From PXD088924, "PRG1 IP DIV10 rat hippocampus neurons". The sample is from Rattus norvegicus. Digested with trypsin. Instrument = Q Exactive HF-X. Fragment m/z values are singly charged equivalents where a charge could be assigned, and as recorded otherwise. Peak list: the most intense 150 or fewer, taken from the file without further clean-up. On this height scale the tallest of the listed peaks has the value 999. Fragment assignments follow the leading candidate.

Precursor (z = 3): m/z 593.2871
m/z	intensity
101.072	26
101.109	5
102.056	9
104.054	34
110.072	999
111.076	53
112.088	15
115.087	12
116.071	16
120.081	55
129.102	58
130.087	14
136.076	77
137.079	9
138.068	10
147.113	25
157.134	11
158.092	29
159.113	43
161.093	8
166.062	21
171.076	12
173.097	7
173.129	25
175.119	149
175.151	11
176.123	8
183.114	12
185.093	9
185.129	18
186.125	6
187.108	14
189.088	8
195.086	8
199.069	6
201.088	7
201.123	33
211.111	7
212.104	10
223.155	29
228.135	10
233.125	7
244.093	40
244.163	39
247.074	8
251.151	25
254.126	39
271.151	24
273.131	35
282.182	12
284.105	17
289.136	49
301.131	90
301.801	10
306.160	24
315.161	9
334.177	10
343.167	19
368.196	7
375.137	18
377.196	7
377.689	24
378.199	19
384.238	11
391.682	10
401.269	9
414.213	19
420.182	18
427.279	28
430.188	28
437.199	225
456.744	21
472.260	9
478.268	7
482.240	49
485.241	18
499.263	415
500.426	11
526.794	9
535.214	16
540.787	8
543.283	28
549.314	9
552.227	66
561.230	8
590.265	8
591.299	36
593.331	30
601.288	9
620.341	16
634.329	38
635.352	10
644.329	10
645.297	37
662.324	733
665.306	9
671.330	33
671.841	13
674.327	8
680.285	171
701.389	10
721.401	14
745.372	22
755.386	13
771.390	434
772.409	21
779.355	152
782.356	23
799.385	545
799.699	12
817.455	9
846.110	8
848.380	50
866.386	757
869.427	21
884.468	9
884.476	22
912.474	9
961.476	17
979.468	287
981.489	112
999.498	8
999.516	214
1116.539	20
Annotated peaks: 175.119 = y1 | 306.160 = y2 | 437.199 = y3 | 552.227 = y4 | 680.285 = y5 | 779.355 = y6 | 866.386 = y7 | 979.468 = y8 | 1116.539 = y9 | 271.151 = b2 | 384.238 = b3 | 499.263 = b4 | 662.324 = b5 | 799.385 = b6 | 912.474 = b7 | 999.498 = b8 | 671.330 = b11++ | 158.092 = y1-NH3 | 289.136 = y2-NH3 | 848.380 = y7-H2O | 254.126 = b2-NH3 | 482.240 = b4-NH3 | 645.297 = b5-NH3 | 782.356 = b6-NH3 | 391.682 = b6-NH3++ | 981.489 = b8-H2O | 540.787 = b9-H2O++ | 634.329 = a5 | 771.390 = a6 | 884.476 = a7 | 159.113 = internal SV-CO | 173.129 = internal IS-CO | 183.114 = internal IS-H2O | 187.108 = internal SV | 201.123 = internal IS | 223.155 = internal HI-CO | 228.135 = internal VQ | 244.093 = internal QD | 247.074 = internal DM | 251.151 = internal HI | 301.131 = internal YH | 414.213 = internal YHI | 101.072 = Imm-Q | 104.054 = Imm-M | 110.072 = Imm-H | 112.088 = Imm-R-NH3 | 136.076 = Imm-Y | 111.076 = Imm-H 13C | 137.079 = Imm-Y 13C | 176.123 = y1 13C
Candidates:
- NRLDYHISVQDMMR [secure, 99%]
Modified residues: none | Matched intensity: 82% | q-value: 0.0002 | Protein: ATP synthase peripheral stalk subunit b, mitochondrial (Atp5pb, P19511) | Protein positions: 195-208 | Measured neutral mass: 1776.839 Da